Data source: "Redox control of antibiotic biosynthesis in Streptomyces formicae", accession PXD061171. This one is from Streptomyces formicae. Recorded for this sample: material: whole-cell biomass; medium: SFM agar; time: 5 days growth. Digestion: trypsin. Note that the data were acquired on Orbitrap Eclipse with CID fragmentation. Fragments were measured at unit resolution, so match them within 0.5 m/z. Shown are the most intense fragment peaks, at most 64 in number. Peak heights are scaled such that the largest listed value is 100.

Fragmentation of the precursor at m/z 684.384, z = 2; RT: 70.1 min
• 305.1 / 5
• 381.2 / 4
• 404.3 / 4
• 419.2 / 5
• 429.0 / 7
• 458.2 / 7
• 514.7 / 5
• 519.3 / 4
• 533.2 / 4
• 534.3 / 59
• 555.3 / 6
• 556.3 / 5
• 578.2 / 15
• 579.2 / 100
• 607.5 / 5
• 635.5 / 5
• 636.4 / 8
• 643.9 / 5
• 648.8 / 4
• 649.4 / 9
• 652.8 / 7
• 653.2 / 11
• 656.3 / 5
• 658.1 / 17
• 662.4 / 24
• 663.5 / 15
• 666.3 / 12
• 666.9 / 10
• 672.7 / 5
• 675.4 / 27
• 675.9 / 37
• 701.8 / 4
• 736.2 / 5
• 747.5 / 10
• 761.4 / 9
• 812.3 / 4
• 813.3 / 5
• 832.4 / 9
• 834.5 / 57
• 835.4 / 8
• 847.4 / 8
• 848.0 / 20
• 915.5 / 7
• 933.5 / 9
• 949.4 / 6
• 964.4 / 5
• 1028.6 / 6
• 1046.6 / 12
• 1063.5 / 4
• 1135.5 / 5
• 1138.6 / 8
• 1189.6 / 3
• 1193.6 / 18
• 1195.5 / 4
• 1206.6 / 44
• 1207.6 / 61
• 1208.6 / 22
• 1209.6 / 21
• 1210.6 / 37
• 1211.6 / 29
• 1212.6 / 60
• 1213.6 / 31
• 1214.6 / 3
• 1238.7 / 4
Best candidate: [+304.2071]-NDQVATLFR, secure, 99%
Modified residues: a TMTpro tag on the N-terminus; Molecular formula: C54[13C]7H99N15[15N]2O18; Intensity explained: 27%; Cleavages seen: 8 of 8; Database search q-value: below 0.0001; From protein: Argininosuccinate lyase (argH, A0A291Q4E4); Protein positions: 118-126
What each peak is: y2-NH3 305.1, b1 419.2, y4-NH3 519.3, b2 534.3, b3 662.4, parent-H2O^2 675.4, b4 761.4, b5 832.4, y7 834.5, y7 M+1 835.4, b6-H2O 915.5, b6 933.5, y8 949.4, b7-H2O 1028.6, b7 1046.6, b8 1193.6